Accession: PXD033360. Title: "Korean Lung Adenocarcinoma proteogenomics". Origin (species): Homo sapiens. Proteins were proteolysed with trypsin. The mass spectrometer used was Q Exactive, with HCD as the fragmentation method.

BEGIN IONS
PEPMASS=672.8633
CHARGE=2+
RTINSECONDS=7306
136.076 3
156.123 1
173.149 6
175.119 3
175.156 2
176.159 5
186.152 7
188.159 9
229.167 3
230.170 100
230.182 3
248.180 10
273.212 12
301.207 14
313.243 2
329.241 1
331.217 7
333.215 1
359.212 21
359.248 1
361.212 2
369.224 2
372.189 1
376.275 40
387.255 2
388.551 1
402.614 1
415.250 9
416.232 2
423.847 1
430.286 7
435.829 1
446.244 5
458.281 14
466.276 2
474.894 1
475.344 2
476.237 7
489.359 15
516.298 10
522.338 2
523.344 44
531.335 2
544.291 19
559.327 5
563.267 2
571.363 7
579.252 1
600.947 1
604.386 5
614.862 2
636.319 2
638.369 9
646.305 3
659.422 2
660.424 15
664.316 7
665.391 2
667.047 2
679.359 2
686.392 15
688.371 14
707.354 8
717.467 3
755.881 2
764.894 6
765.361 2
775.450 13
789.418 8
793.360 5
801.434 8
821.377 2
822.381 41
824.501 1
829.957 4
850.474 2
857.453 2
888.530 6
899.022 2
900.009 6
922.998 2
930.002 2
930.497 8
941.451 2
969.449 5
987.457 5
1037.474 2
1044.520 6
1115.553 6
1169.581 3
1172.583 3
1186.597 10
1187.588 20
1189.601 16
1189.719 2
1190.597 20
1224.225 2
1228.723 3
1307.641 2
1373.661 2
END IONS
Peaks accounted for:
m/z 376.275: y1
m/z 523.344: y2
m/z 638.369: y3
m/z 801.434: y4
m/z 1044.520: y6
m/z 301.207: b1
m/z 415.250: b2
m/z 544.291: b3
m/z 707.354: b4
m/z 822.381: b5
m/z 969.449: b6
m/z 359.248: y1-NH3
m/z 273.212: a1
m/z 387.255: a2
m/z 516.298: a3
m/z 679.359: a4
m/z 941.451: a6
m/z 136.076: imm(Y)
m/z 230.170: whole tag
Candidate: [TMT6plex]-ANEYDFK[TMT6plex], 99%
PTMs: a TMT 6/10/11-plex tag on the N-terminus and a TMT 6/10/11-plex tag on K7; Monoisotopic mass: 1343.7127 Da; Precursor mass error: -0.5 ppm; Share of listed intensity explained: 45%; Measured neutral mass: 1343.712 Da; Order not fixed by the main ion series: none